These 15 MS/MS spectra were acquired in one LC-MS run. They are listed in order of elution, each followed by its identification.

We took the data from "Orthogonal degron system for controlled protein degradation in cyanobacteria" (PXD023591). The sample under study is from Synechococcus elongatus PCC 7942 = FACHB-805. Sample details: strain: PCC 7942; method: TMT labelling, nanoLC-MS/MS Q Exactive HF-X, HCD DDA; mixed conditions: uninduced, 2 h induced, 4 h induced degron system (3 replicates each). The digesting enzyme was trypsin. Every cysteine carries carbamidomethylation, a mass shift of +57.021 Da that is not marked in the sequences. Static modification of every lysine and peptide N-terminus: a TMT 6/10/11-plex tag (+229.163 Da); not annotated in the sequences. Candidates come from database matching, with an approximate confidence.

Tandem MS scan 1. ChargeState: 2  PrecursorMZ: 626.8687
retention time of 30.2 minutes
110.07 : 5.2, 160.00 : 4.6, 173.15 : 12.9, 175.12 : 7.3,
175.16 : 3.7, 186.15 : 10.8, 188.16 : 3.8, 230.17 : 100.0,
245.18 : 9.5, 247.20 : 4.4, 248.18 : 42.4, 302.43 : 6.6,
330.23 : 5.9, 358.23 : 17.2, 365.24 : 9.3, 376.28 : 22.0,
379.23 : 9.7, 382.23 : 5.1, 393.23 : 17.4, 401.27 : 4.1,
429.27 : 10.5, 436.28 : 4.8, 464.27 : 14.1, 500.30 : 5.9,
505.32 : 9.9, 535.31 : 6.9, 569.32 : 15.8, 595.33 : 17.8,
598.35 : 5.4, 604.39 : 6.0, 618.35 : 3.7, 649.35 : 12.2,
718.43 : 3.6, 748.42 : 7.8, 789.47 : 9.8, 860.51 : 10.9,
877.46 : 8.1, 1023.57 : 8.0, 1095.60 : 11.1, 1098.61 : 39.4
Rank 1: YAANVEK
Confidence: secure, 99%
Matched peaks: 230.17 -> whole tag, 365.24 -> a1, 376.28 -> y1, 393.23 -> b1, 436.28 -> a2, 464.27 -> b2, 505.32 -> y2, 535.31 -> b3, 604.39 -> y3, 618.35 -> precursor-NH3++, 649.35 -> b4, 718.43 -> y4, 748.42 -> b5, 789.47 -> y5, 860.51 -> y6, 877.46 -> b6

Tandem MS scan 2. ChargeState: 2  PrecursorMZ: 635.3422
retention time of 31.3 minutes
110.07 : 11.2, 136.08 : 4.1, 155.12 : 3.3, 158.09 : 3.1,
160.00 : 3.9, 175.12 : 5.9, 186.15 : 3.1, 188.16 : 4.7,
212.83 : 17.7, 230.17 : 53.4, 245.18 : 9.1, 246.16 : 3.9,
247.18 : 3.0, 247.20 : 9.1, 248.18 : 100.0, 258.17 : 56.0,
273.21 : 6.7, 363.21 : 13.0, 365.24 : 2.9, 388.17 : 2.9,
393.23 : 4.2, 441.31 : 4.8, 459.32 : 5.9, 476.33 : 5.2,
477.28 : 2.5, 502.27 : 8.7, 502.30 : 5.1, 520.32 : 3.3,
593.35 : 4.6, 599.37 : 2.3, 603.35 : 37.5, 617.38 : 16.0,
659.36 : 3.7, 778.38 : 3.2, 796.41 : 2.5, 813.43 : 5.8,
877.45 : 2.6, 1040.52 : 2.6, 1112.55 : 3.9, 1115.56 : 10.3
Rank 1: YVTYGPQGR
Confidence: probable, 90%
Matched peaks: 136.08 -> immonium Y, 158.09 -> y1-NH3, 175.12 -> y1, 230.17 -> whole tag, 365.24 -> a1, 393.23 -> b1, 593.35 -> b3, 778.38 -> y7, 813.43 -> b5, 877.45 -> y8

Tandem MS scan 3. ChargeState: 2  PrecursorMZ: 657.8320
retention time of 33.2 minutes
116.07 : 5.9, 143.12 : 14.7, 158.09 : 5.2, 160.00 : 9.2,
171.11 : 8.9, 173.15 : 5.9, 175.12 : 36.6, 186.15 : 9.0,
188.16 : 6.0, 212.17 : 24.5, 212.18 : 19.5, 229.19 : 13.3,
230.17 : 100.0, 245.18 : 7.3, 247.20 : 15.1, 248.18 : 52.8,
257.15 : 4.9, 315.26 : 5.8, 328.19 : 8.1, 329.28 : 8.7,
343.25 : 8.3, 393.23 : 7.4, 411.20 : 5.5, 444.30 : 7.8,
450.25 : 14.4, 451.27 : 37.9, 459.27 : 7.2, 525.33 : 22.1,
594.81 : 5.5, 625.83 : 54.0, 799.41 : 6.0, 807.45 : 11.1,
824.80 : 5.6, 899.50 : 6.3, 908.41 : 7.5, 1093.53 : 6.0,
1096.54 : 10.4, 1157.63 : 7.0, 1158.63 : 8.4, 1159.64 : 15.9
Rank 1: LTYAEAM[Oxidation]DR
Confidence: probable, 90%
Matched peaks: 158.09 -> y1-NH3, 175.12 -> y1, 230.17 -> whole tag, 315.26 -> a1, 343.25 -> b1, 444.30 -> b2, 625.83 -> precursor-CH4SO++, 807.45 -> b5, 908.41 -> y8-CH4SO

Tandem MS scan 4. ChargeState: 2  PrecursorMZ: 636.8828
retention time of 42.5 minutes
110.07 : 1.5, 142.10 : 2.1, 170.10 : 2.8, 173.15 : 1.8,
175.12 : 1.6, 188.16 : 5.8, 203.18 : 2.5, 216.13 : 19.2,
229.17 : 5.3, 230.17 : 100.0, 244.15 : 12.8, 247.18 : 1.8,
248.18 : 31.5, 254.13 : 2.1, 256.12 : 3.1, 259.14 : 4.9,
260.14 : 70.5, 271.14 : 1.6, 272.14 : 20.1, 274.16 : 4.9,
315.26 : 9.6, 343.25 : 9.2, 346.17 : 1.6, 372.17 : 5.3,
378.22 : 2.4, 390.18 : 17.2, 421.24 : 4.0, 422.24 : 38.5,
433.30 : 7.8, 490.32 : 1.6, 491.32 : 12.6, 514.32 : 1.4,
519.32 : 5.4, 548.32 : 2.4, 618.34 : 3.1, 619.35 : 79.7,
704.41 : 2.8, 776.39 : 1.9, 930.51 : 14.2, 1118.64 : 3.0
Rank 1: IPEGVDGK
Confidence: probable, 90%
Matched peaks: 230.17 -> whole tag, 315.26 -> a1, 343.25 -> b1, 433.30 -> y2, 548.32 -> y3, 704.41 -> y5, 930.51 -> y7

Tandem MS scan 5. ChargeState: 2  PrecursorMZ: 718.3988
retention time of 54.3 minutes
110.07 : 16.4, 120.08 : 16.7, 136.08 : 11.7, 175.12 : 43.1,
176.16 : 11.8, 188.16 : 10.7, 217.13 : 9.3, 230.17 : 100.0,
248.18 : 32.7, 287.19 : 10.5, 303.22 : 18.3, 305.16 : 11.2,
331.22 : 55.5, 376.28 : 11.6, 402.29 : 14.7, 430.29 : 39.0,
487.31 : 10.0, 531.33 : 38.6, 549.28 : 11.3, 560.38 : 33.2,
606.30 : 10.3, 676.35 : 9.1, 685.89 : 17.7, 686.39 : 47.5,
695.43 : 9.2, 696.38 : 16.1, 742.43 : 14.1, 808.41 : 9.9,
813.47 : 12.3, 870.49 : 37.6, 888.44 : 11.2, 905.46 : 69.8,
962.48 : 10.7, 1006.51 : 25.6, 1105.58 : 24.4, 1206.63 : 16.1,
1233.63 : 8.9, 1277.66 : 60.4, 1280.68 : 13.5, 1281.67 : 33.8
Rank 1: TVTPGGAGPFFR
Confidence: secure, 99%
Matched peaks: 120.08 -> immonium F, 175.12 -> y1, 230.17 -> whole tag, 303.22 -> a1, 305.16 -> y2-NH3, 331.22 -> b1, 402.29 -> a2, 430.29 -> b2, 531.33 -> b3, 549.28 -> y4-NH3, 606.30 -> y5-NH3, 742.43 -> b6, 808.41 -> y8, 813.47 -> b7, 870.49 -> b8, 888.44 -> y9-NH3, 905.46 -> y9, 1006.51 -> y10, 1105.58 -> y11

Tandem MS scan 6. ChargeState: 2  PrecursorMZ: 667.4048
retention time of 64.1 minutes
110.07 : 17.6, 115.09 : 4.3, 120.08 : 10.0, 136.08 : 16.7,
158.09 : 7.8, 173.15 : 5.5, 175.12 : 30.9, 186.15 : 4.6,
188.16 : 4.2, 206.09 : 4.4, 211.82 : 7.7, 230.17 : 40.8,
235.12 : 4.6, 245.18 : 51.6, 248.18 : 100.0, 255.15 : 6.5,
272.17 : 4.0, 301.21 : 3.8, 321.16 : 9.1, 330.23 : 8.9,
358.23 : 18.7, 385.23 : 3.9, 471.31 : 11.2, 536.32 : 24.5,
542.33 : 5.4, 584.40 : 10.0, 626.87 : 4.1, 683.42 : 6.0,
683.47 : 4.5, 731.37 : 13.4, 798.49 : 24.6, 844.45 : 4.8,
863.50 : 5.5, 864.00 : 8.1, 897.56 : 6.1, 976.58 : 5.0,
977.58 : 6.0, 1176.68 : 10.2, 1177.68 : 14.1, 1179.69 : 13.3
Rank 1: QILVDVVYR
Confidence: secure, 99%
Matched peaks: 136.08 -> immonium Y, 158.09 -> y1-NH3, 175.12 -> y1, 230.17 -> whole tag, 321.16 -> y2-NH3, 330.23 -> a1, 358.23 -> b1, 471.31 -> b2, 536.32 -> y4, 584.40 -> b3, 683.47 -> b4, 798.49 -> b5, 863.50 -> y7, 897.56 -> b6, 976.58 -> y8, 977.58 -> y8 iso1

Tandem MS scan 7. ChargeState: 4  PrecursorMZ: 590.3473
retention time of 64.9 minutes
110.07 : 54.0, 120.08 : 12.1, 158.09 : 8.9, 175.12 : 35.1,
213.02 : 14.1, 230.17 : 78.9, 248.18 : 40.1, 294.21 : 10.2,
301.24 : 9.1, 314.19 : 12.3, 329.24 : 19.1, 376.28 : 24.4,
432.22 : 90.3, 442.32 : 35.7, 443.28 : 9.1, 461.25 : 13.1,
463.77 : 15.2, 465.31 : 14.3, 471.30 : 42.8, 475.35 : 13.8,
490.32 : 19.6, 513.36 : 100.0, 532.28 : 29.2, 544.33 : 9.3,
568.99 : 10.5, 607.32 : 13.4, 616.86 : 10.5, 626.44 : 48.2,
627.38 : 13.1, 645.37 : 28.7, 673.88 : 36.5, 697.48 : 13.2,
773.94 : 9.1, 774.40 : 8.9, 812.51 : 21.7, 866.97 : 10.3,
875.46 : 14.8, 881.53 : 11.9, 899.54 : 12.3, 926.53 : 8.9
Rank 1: VIAIADSLNKTEIAAQSR
Confidence: secure, 99%
Matched peaks: 158.09 -> y1-NH3, 175.12 -> y1, 230.17 -> whole tag, 301.24 -> a1, 329.24 -> b1, 442.32 -> b2, 461.25 -> y4, 513.36 -> b3, 532.28 -> y5, 616.86 -> y9++, 626.44 -> b4, 645.37 -> y6, 673.88 -> y10++, 697.48 -> b5, 773.94 -> y12++, 812.51 -> b6, 866.97 -> y14++, 875.46 -> y8, 881.53 -> b7-H2O, 899.54 -> b7

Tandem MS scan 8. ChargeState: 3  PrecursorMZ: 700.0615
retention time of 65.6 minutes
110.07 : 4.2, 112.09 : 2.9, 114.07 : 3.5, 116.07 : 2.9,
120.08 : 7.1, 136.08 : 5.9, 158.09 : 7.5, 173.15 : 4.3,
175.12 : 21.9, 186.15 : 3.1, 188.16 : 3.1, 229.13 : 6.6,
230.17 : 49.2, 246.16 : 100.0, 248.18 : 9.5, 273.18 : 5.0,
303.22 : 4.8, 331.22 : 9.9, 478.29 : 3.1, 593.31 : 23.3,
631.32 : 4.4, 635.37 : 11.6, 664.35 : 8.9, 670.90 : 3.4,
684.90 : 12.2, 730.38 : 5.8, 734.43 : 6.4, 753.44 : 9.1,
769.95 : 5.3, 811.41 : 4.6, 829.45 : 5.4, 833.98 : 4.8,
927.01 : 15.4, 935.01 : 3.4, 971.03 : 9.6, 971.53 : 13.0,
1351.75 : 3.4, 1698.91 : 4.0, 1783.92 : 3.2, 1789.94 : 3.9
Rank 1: TFDAFTKVVAQADAR
Confidence: secure, 99%
Matched peaks: 112.09 -> immonium R-NH3, 120.08 -> immonium F, 158.09 -> y1-NH3, 175.12 -> y1, 229.13 -> y2-NH3, 230.17 -> whole tag, 246.16 -> y2, 303.22 -> a1, 331.22 -> b1, 478.29 -> b2, 593.31 -> b3, 631.32 -> y6, 635.37 -> b7++, 664.35 -> b4, 684.90 -> b8++, 730.38 -> y7, 734.43 -> b9++, 753.44 -> y12++, 769.95 -> b10++, 811.41 -> b5, 829.45 -> y8, 833.98 -> b11++, 927.01 -> b13++

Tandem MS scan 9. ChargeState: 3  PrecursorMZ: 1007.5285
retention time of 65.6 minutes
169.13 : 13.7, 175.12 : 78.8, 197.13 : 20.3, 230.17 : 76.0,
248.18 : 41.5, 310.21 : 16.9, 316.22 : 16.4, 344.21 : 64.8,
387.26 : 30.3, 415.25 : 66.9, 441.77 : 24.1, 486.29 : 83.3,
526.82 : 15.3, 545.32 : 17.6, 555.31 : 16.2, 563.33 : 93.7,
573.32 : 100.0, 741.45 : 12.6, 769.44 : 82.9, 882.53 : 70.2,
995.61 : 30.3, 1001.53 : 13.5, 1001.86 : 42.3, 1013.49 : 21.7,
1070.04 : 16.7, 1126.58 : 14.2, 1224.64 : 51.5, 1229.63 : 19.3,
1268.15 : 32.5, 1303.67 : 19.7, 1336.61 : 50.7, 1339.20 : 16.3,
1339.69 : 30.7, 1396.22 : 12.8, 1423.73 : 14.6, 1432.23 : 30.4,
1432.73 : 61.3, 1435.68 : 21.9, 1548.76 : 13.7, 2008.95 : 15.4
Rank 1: NAASPVLIGSTGSALVGTCGGSRDQLFR
Confidence: probable, 90%
Matched peaks: 169.13 -> int PV-CO, 175.12 -> y1, 197.13 -> int PV, 230.17 -> whole tag, 310.21 -> int PVL, 316.22 -> a1, 344.21 -> b1, 387.26 -> a2, 415.25 -> b2, 486.29 -> b3, 545.32 -> a4, 555.31 -> b4-H2O, 563.33 -> y4, 573.32 -> b4, 741.45 -> a6, 769.44 -> b6, 882.53 -> b7, 995.61 -> b8, 1001.53 -> precursor-H2O+++, 1001.86 -> precursor-NH3+++, 1013.49 -> y20++, 1070.04 -> y21++, 1126.58 -> y22++, 1224.64 -> y24++, 1229.63 -> b24++, 1268.15 -> y25++, 1303.67 -> y26++, 1336.61 -> y12-NH3, 1339.20 -> y27++, 1339.69 -> y27++ iso1, 1423.73 -> b27++, 1435.68 -> y13-NH3, 1548.76 -> y14-NH3, 2008.95 -> y20-NH3

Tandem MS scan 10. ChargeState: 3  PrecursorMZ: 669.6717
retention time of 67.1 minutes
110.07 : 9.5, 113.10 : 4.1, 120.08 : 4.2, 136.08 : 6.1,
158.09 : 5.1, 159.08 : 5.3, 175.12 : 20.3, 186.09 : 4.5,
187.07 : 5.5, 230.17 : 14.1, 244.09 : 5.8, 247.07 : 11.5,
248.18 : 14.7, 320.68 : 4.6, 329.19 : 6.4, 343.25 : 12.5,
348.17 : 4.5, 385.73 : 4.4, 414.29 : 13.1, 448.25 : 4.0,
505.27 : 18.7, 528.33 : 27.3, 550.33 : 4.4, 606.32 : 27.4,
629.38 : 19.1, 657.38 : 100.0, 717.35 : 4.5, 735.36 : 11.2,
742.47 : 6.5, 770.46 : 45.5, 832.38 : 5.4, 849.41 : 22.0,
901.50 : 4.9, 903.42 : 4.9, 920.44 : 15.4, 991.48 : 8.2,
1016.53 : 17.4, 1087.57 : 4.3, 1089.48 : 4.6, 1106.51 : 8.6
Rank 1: LANELMDAANETGSSVR
Confidence: secure, 99%
Matched peaks: 158.09 -> y1-NH3, 159.08 -> int TG, 175.12 -> y1, 186.09 -> int AN, 187.07 -> int DA, 230.17 -> whole tag, 244.09 -> int NE, 247.07 -> int MD, 343.25 -> b1, 414.29 -> b2, 448.25 -> y4, 505.27 -> y5, 528.33 -> b3, 606.32 -> y6, 629.38 -> a4, 657.38 -> b4, 717.35 -> y7-H2O, 735.36 -> y7, 742.47 -> a5, 770.46 -> b5, 832.38 -> y8-NH3, 849.41 -> y8, 901.50 -> b6, 903.42 -> y9-NH3, 920.44 -> y9, 991.48 -> y10, 1016.53 -> b7, 1087.57 -> b8, 1089.48 -> y11-NH3, 1106.51 -> y11

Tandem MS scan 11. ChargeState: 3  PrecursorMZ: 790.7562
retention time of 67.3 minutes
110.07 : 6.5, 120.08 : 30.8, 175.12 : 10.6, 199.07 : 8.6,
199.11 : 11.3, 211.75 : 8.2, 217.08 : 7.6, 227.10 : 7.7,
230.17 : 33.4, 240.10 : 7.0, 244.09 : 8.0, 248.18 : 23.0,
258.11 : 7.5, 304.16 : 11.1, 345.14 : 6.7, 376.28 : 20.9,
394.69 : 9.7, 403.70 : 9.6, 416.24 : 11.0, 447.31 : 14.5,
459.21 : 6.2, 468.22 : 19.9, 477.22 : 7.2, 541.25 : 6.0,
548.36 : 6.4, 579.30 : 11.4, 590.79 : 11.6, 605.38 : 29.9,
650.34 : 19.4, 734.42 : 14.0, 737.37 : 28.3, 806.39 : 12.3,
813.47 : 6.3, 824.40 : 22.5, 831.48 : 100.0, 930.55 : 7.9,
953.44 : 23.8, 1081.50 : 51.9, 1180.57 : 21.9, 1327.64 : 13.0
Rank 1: GYEASSEQVFLVPEGTAK
Confidence: secure, 99%
Matched peaks: 120.08 -> immonium F, 199.07 -> int SE-H2O, 199.11 -> int PE-CO, 217.08 -> int SE, 227.10 -> int PE, 230.17 -> whole tag, 240.10 -> int EQ-H2O, 258.11 -> int EQ, 345.14 -> int SEQ, 376.28 -> y1, 416.24 -> y6++, 447.31 -> y2, 548.36 -> y3, 579.30 -> b3, 605.38 -> y4, 650.34 -> b4, 734.42 -> y5, 737.37 -> b5, 806.39 -> b6-H2O, 813.47 -> y6-H2O, 824.40 -> b6, 831.48 -> y6, 930.55 -> y7, 953.44 -> b7, 1081.50 -> b8, 1180.57 -> b9, 1327.64 -> b10

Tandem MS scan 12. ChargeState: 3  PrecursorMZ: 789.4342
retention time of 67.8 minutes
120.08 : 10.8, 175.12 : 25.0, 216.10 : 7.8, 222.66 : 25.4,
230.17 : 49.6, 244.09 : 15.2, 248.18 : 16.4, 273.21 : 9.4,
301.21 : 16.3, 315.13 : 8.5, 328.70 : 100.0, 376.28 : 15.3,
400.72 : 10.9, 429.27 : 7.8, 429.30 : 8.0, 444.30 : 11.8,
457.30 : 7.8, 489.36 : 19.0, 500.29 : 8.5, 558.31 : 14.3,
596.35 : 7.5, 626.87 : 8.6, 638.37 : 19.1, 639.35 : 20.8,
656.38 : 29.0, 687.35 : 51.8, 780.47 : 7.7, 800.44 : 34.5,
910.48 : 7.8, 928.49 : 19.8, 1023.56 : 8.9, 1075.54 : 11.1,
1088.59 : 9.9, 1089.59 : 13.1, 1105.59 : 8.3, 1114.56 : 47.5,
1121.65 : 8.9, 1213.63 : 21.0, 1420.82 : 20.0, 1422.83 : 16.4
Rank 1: AQEELQADVILVGDPDRLR
Confidence: secure, 99%
Matched peaks: 175.12 -> y1, 222.66 -> y3++, 230.17 -> whole tag, 273.21 -> a1, 301.21 -> b1, 315.13 -> int QAD, 328.70 -> y5++, 429.27 -> b2, 444.30 -> y3, 558.31 -> b3, 626.87 -> y11++, 638.37 -> y5-H2O, 639.35 -> y5-NH3, 656.38 -> y5, 687.35 -> b4, 800.44 -> b5, 910.48 -> b6-H2O, 928.49 -> b6, 1023.56 -> y9-NH3, 1114.56 -> b8, 1213.63 -> b9

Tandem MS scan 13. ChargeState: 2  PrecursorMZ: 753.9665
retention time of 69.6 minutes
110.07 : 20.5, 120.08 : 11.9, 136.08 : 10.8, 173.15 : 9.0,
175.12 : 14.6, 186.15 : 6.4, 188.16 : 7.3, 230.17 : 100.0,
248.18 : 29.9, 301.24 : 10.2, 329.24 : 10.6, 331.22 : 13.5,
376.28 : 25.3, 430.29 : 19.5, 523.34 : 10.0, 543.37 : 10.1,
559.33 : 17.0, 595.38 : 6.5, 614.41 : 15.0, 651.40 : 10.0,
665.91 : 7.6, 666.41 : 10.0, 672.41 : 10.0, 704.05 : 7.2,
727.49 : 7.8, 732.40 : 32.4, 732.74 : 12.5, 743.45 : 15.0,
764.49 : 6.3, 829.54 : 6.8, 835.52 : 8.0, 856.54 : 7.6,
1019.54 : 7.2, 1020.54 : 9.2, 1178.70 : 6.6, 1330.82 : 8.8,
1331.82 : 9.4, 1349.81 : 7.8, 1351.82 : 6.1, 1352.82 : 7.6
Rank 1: VTEIAIQFK
Confidence: secure, 99%
Matched peaks: 120.08 -> immonium F, 230.17 -> whole tag, 301.24 -> a1, 329.24 -> b1, 376.28 -> y1, 430.29 -> b2, 523.34 -> y2, 559.33 -> b3, 651.40 -> y3, 672.41 -> b4, 743.45 -> b5, 764.49 -> y4, 835.52 -> y5, 856.54 -> b6, 1178.70 -> y8

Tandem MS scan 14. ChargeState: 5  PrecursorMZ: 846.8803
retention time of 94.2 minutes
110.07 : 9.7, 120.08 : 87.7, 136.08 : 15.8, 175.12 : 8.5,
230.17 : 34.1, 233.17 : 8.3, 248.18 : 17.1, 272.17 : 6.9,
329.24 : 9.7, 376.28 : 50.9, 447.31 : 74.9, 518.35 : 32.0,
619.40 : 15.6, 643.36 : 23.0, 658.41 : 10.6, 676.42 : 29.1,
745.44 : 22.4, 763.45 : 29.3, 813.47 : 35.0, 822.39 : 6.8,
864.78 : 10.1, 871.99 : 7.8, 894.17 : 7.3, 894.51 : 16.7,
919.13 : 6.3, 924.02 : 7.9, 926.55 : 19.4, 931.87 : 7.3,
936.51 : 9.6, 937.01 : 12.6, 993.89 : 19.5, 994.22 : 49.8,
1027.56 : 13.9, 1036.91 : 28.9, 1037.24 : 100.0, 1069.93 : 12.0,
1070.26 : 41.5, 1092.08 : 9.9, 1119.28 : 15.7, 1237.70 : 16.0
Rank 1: VAQDLGIPVDQRPIDKSELFIADEVFLSGTAAK
Confidence: secure, 99%
Matched peaks: 120.08 -> immonium F, 230.17 -> whole tag, 329.24 -> b1, 376.28 -> y1, 447.31 -> y2, 518.35 -> y3, 619.40 -> y4, 643.36 -> b4, 658.41 -> y5-H2O, 676.42 -> y5, 745.44 -> y6-H2O, 763.45 -> y6, 813.47 -> b6, 894.17 -> b20+++, 894.51 -> b20+++ iso1, 924.02 -> b15++, 926.55 -> b7, 931.87 -> b21+++, 993.89 -> b23+++, 994.22 -> b23+++ iso1, 1036.91 -> b24+++, 1037.24 -> b24+++ iso1, 1069.93 -> b25+++, 1070.26 -> b25+++ iso1, 1237.70 -> b10

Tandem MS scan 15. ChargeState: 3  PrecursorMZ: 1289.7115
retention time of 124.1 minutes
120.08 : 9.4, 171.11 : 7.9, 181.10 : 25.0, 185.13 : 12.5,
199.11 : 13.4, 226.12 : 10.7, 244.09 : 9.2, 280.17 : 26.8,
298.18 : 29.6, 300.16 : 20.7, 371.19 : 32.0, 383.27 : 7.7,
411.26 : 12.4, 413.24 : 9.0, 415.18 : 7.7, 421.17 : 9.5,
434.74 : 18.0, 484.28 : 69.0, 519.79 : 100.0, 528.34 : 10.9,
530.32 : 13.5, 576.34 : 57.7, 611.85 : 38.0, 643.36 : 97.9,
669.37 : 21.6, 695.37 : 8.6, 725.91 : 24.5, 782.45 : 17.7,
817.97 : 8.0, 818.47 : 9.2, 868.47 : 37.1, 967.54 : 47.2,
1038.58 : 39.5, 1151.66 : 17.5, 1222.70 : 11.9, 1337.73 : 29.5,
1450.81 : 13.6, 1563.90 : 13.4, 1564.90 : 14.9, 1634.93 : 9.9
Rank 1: QGLDPQVALADLIAIADEVAQITTLTGFDQPTVIT
Confidence: probable, 90%
Matched peaks: 120.08 -> immonium F, 280.17 -> int PTV-H2O, 298.18 -> int PTV, 300.16 -> int LAD, 371.19 -> int ALAD, 411.26 -> int PTVI, 413.24 -> int LADL, 415.18 -> int ADEV, 421.17 -> int TGFD, 528.34 -> b3, 530.32 -> y5, 643.36 -> b4, 868.47 -> b6, 967.54 -> b7, 1038.58 -> b8, 1151.66 -> b9, 1222.70 -> b10, 1337.73 -> b11, 1450.81 -> b12, 1563.90 -> b13, 1564.90 -> b13 iso1, 1634.93 -> b14